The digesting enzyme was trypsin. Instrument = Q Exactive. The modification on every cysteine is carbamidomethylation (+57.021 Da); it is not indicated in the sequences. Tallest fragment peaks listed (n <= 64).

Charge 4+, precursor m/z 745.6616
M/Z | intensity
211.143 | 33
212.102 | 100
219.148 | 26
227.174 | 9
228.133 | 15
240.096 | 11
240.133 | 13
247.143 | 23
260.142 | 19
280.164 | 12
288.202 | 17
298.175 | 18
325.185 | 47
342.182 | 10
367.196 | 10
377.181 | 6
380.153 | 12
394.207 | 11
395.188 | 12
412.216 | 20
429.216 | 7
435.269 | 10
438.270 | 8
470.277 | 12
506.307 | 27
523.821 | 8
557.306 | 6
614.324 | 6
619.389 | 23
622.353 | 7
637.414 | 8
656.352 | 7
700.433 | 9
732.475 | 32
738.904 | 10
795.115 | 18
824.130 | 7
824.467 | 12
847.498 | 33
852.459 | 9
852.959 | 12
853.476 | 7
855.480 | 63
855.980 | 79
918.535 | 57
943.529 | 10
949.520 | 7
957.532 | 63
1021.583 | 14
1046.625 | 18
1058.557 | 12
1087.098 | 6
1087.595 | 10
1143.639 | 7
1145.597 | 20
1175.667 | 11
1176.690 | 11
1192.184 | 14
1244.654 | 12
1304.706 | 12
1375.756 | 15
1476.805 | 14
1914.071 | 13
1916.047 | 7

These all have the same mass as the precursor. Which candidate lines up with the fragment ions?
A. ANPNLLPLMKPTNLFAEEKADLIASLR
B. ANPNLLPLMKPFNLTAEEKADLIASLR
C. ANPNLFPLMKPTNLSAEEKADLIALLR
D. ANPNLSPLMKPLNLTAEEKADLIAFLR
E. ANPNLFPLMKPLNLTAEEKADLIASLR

(D)

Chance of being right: 99%
Matched peaks: y2 = 288.202, y3 = 435.269, y4 = 506.307, y5 = 619.389, y6 = 732.475, y7 = 847.498, y8 = 918.535, y9 = 1046.625, y9^2 = 523.821, y10 = 1175.667, y11 = 1304.706, y12 = 1375.756, y13 = 1476.805, y13^2 = 738.904, y15^2 = 852.459, y17 = 1914.071, y17^2 = 957.532, y18^2 = 1021.583, y19^2 = 1087.098, y20^2 = 1143.639, y21^2 = 1192.184, y21^3 = 795.115, y22^3 = 824.130, b4-NH3 = 380.153, b11-H2O = 1145.597, b20-NH3^2 = 1058.557, PL internal = 211.143, NP internal = 212.102, LI internal = 227.174, NL internal = 228.133, MK internal = 260.142, LSP-H2O internal = 280.164, LSP internal = 298.175, PNL internal = 325.185, PLM internal = 342.182, PNLS internal = 412.216, SPLM internal = 429.216, PLNL internal = 438.270, PLMK internal = 470.277, PNLSPL internal = 622.353, y22^3+i = 824.467, y15^2+i = 852.959, y19^2+i = 1087.595